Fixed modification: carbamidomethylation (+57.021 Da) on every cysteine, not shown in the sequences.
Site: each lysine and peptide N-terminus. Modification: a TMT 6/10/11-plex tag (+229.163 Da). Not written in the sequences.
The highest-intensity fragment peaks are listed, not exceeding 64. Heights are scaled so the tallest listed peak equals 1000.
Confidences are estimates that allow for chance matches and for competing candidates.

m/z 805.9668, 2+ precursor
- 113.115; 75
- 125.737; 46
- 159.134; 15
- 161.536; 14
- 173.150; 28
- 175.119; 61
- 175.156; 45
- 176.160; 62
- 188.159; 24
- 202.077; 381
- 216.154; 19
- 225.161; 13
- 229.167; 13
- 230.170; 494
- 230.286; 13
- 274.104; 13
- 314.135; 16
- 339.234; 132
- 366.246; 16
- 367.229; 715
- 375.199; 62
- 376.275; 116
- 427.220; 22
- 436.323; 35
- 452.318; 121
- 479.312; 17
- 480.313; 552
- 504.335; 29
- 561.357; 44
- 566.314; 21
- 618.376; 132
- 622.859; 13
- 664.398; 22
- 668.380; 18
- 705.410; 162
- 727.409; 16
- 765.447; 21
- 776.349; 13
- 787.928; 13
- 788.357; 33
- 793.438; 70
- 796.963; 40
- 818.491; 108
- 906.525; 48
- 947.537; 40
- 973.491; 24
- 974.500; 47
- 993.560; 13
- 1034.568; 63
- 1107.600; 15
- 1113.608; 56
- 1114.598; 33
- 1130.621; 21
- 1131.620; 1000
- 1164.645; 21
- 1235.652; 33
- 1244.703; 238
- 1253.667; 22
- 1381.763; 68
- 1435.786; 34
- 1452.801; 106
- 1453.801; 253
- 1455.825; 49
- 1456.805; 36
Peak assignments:
mz,ion
1131.620,y9
367.229,b1
480.313,b2
230.170,cleaved tag
1244.703,y10
705.410,y5
618.376,y4
339.234,a1
452.318,a2
376.275,y1
818.491,y6
793.438,b5
1034.568,y8
1113.608,y9-H2O
906.525,b6
561.357,y3
796.963,parent-H2O++
947.537,y7
1114.598,y9-NH3
1235.652,b10
504.335,y2
664.398,b4
427.220,LPSE internal
765.447,a5
566.314,y9++
314.135,PSE internal
1107.600,b9
993.560,b7
622.859,y10++
Possible sequences: {"HLPSELSGGQK": "confident"}
Modifications: only the fixed ones
Molecular formula: C65[13C]8H121N17[15N]2O21
Calculated mass: 1609.9194 Da
Error: -0.2 ppm
Cleavages seen: 10 of 10
Cleavage: one end was not made by the enzyme

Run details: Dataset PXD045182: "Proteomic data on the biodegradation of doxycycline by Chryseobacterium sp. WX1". Organism: Chryseobacterium sp. P567. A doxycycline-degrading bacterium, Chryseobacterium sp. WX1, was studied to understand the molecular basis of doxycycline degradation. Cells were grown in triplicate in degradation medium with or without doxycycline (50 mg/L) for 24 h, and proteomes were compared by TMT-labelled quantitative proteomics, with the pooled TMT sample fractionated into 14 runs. The sample: strain: WX1; material: cells; time: 24 h; medium: doxycycline degradation medium. The digest was prepared with trypsin. The instrument was Orbitrap Exploris 480, and the fragmentation method was HCD.